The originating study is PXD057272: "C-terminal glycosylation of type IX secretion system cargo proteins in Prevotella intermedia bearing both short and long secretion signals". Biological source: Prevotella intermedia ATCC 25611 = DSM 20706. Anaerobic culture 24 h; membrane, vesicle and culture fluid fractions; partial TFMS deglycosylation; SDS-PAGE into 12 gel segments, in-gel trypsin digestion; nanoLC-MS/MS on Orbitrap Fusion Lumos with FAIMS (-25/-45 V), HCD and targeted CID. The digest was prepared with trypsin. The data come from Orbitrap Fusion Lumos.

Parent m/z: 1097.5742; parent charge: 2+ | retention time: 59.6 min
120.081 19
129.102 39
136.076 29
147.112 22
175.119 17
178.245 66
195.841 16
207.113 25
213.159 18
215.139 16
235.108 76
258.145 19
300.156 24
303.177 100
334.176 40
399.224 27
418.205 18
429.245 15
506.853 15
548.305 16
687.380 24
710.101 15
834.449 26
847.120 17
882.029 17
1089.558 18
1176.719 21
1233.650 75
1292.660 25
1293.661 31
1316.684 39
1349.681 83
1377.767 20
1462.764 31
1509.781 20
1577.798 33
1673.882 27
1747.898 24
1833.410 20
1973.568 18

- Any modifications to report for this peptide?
  The answer is no.

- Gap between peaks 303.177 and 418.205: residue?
  A difference of 115.028 is observed; it matches aspartate (D), residue mass 115.027.

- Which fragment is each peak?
  y1 +R: 175.119
y2 +Q: 303.177
y3 +D: 418.205
y6 +GIV: 687.380
y7 +F: 834.449
y12: 1292.660
y13 +G: 1349.681
y14 +L: 1462.764
y15 +D: 1577.798
y17 +GL: 1747.898
b2 +SF: 235.108
b3 +V: 334.176
b4-H2O: 429.245
a2: 207.113
VI internal: 213.159
IGLD internal: 399.224
imm(F): 120.081
y12 isotope: 1293.661

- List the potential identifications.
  {"SFVIGLDLGGTNSVFGIVDQR": "confident, 99%"}

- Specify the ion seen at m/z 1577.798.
  m/z 1577.798 corresponds to y15, i.e. the last 15 residues (DLGGTNSVFGIVDQR), charge 1+.

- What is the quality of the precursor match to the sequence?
  Calculated m/z: 1097.5788; error: -4.2 ppm.

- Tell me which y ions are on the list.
  y1, y2, y3, y6, y7, y12, y13, y14, y15 and y17.

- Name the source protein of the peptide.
  Glucokinase (PIOMA14_I_0203, A0A0S3UGS4), residues 9 to 29 (shared; other genes: 2).